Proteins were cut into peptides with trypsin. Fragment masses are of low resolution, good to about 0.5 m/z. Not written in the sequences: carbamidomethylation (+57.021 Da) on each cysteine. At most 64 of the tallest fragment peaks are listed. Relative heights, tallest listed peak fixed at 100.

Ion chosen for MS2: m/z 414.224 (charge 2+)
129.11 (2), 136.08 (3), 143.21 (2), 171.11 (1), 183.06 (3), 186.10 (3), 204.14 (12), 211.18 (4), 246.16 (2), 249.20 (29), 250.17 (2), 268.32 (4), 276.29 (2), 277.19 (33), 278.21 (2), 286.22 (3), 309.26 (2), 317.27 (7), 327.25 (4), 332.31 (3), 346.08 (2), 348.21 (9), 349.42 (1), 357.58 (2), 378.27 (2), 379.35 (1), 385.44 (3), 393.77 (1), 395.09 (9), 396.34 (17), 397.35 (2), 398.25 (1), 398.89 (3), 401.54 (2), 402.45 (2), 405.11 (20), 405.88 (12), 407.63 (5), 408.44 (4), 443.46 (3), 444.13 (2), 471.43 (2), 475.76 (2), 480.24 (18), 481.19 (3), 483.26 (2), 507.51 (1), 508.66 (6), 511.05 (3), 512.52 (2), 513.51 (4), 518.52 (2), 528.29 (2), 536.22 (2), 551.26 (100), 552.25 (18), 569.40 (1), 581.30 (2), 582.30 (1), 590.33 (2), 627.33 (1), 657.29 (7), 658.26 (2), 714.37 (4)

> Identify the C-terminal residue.
Arginine, symbol R.

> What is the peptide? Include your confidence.
LYAYAAR
Reliability: very high

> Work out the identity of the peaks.
* 246.16 = y2
* 317.27 = y3
* 480.24 = y4
* 551.26 = y5
* 714.37 = y6
* 277.19 = b2
* 348.21 = b3
* 249.20 = a2
* 405.11 = precursor-H2O 2+
* 136.08 = Imm-Y
* 481.19 = y4 13C
* 552.25 = y5 13C

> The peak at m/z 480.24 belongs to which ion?
m/z 480.24 is due to y4, that is, the last 4 residues (YAAR), charge 1+.

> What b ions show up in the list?
b2 and b3.